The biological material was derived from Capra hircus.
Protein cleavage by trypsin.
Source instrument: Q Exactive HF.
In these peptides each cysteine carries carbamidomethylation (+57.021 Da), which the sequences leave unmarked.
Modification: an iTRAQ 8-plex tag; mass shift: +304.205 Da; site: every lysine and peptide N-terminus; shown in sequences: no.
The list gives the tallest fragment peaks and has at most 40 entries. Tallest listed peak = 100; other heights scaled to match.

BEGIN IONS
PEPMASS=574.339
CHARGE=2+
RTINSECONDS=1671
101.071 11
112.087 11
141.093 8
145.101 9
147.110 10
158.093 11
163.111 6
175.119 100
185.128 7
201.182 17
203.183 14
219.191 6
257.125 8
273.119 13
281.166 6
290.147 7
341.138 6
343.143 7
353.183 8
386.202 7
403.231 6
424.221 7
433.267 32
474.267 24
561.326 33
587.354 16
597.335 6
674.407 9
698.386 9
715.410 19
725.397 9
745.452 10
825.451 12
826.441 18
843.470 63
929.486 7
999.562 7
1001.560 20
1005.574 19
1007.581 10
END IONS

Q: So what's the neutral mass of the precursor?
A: Multiplying (m/z − 1.00728) by 2 gives a neutral mass of 1146.663 Da.

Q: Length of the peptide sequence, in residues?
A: Length: 7 residues.

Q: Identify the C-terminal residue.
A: That is arginine (R).

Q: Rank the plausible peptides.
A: QQIALDR, probability 99%

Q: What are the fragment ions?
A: Imm-Q at 101.071; Imm-R-NH3 at 112.087; y1-NH3 at 158.093; y1 at 175.119; int IA at 185.128; y2-NH3 at 273.119; y2 at 290.147; y3-NH3 at 386.202; y3 at 403.231; b1 at 433.267; y4 at 474.267; b2 at 561.326; y5 at 587.354; b3 at 674.407; y6-NH3 at 698.386; y6 at 715.410; b4 at 745.452

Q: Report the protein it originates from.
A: UBX domain-containing protein 4 (UBXN4, G1DGF0), residues 270 to 276; number of other genes with the same peptide: 2.

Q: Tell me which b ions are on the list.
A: b1, b2, b3 and b4.

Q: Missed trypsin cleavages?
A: There are none.

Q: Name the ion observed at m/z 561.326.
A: The annotation at m/z 561.326 is b2, which stands for the first 2 residues (QQ), charge 1+.